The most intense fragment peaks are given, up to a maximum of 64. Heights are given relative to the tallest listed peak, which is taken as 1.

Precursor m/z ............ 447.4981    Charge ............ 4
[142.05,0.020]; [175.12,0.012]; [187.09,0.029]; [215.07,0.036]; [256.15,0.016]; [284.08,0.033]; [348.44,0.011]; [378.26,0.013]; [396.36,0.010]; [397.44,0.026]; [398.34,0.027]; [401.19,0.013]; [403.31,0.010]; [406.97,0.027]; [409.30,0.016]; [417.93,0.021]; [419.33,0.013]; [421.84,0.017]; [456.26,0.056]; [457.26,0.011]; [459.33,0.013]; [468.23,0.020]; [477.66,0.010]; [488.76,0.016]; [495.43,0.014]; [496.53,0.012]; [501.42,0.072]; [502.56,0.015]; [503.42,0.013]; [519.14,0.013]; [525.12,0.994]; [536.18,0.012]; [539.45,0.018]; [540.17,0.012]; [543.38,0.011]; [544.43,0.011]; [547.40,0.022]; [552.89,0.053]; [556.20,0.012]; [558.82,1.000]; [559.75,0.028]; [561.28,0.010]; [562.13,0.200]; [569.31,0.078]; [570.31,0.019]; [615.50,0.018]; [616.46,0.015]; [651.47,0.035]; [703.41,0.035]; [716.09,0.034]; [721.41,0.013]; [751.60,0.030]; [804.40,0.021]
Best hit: ITAAEALKHPWISH[Carbamidomethyl]R, probability 70%
Precursor neutral mass: 1785.963 Da
Interpreted peaks: 187.09: a2; 215.07: b2; 456.26: y3; 457.26: y3 M+1; 501.42: y12 3+; 525.12: y13 3+; 558.82: y14 3+; 569.31: y4; 570.31: y4 M+1; 651.47: y10 2+; 716.09: y11 2+; 751.60: y12 2+

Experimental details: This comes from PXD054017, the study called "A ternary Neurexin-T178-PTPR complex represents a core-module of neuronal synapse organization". The study covers Mus musculus and Rattus norvegicus. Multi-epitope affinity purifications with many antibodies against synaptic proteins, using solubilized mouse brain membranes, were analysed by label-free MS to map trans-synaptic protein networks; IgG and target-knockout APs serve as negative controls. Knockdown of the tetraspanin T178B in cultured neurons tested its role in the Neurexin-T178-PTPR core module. Conditions of this sample: material: brain membrane fraction; treatment: affinity purification with anti-GBRA1; method: Orbitrap Elite, CID top10. The protease used was trypsin. MS2 resolution: low (0.5 m/z tolerance).